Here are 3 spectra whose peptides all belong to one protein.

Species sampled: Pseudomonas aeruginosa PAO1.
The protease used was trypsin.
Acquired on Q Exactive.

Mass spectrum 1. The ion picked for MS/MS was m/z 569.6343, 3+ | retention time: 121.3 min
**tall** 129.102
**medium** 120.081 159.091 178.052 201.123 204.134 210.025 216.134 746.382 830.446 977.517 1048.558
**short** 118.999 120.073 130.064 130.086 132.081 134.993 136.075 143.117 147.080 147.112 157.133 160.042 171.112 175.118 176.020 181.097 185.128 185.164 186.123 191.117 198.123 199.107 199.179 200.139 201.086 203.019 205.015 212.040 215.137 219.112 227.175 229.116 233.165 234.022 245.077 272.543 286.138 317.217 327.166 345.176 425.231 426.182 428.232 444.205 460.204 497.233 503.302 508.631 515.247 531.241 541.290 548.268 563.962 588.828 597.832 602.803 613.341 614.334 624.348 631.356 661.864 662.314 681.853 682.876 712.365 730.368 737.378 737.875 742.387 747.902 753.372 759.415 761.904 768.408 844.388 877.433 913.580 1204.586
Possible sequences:
  SKEDAKAFAQQWLGK (confident, 99%)
Labelled peaks: immonium F (120.081), y1-H2O (129.102), y1-NH3 (130.086), int. LG-CO (143.117), y1 (147.112), immonium W (159.091), int. LG (171.112), y2-H2O (186.123), int. AF-CO (191.117), b2-H2O (198.123), b2-NH3 (199.107), int. AK (200.139), y2 (204.134), b2 (216.134), int. AF (219.112), int. ED (245.077), y3 (317.217), b3-H2O (327.166), b3 (345.176), int. KEDA (444.205), b4 (460.204), y4 (503.302), b5 (531.241), precursor-NH3(3+) (563.962), y10(2+) (588.828), b11(2+) (602.803), y5-NH3 (614.334), y11(2+) (624.348), y5 (631.356), y12(2+) (681.853), b7-H2O (712.365), b7 (730.368), y13-H2O(2+) (737.378), y13-NH3(2+) (737.875), y6-NH3 (742.387), y13(2+) (746.382), y6 (759.415), y7 (830.446), b8 (877.433), y8 (977.517), y9 (1048.558), b11 (1204.586)

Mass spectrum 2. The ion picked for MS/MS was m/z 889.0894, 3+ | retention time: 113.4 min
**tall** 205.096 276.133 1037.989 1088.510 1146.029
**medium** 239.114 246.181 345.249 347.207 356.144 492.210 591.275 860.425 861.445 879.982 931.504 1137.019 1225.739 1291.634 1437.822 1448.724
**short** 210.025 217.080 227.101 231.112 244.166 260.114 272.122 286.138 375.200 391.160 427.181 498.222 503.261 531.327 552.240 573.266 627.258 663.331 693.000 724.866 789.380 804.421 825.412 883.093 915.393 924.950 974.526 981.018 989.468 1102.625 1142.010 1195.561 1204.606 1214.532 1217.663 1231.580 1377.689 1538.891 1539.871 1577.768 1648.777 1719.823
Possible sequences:
  GFAVDTPEEAAEAC(+57.02)DKIGGSEWVVK (confident, 99%)
Labelled peaks: b2 (205.096), int. DT (217.080), int. PE (227.101), y2 (246.181), int. EAA (272.122), b3 (276.133), int. AVD (286.138), y3 (345.249), a4 (347.207), int. PEE (356.144), b4 (375.200), int. PEEA (427.181), int. PEEAA (498.222), y4 (531.327), b6-H2O (573.266), b6 (591.275), int. PEEAAE (627.258), y13(2+) (724.866), y14(2+) (789.380), y7 (804.421), y16(2+) (860.425), y8 (861.445), precursor-H2O(3+) (883.093), y17(2+) (924.950), y9 (974.526), y18(2+) (989.468), y19(2+) (1037.989), b11 (1088.510), y10 (1102.625), y21-H2O(2+) (1137.019), y21(2+) (1146.029), y22(2+) (1195.561), y11 (1217.663), y12 (1377.689), y13 (1448.724), y14 (1577.768), y15 (1648.777), y16 (1719.823)

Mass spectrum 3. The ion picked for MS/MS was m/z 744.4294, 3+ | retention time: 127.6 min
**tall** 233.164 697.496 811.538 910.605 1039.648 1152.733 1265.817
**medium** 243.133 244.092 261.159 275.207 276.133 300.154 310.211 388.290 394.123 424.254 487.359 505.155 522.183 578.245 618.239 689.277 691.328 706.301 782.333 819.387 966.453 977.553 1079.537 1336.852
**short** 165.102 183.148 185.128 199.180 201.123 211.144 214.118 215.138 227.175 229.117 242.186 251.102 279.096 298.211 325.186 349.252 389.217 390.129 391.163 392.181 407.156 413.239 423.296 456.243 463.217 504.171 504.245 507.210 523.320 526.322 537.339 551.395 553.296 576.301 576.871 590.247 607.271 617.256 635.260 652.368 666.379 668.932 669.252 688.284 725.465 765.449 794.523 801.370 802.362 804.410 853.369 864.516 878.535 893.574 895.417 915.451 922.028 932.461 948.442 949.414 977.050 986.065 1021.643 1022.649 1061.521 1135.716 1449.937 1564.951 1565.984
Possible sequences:
  LFQDYDLALLEVNPLVIKK (confident, 99%)
Labelled peaks: int. PL-CO (183.148), int. LA (185.128), int. LL-CO (199.180), int. DL-CO (201.123), int. PL (211.144), int. VN (214.118), int. LE-CO (215.138), int. LL (227.175), int. DL (229.117), a2 (233.164), int. IK (242.186), int. LE (243.133), int. QD (244.092), int. DY-CO (251.102), b2 (261.159), y2 (275.207), int. FQ (276.133), int. DY (279.096), int. LAL (298.211), int. DLA (300.154), int. PLV (310.211), int. NPL (325.186), y6(2+) (349.252), y3 (388.290), b3 (389.217), int. FQD (391.163), int. YDL (392.181), int. DYD (394.123), int. QDY (407.156), int. DLAL (413.239), int. PLVI (423.296), int. VNPL (424.254), int. LEVN (456.243), int. YDLA (463.217), y4 (487.359), b4 (504.245), int. DYDL (507.210), int. QDYD (522.183), y10(2+) (576.871), y12(2+) (668.932), y6 (697.496), y13(2+) (725.465), b6 (782.333), y7 (811.538), y15(2+) (864.516), y8-NH3 (893.574), b7 (895.417), y8 (910.605), y16(2+) (922.028), b8-H2O (948.442), b8 (966.453), y17-H2O(2+) (977.050), y17-NH3(2+) (977.553), y17(2+) (986.065), y9-H2O (1021.643), y9-H2O M+1 (1022.649), y9 (1039.648), b9-H2O (1061.521), b9 (1079.537), y10 (1152.733), y11 (1265.817), y12 (1336.852), y13 (1449.937), y14 (1564.951)

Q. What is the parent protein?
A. Succinate--CoA ligase [ADP-forming] subunit beta (sucC, P53593).

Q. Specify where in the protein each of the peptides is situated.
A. GFAVDTPEEAAEACDKIGGSEWVVK (22-46), SKEDAKAFAQQWLGK (65-79), LFQDYDLALLEVNPLVIKK (187-205).

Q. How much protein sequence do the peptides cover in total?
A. Out of 388 residues, 59; that is 15%.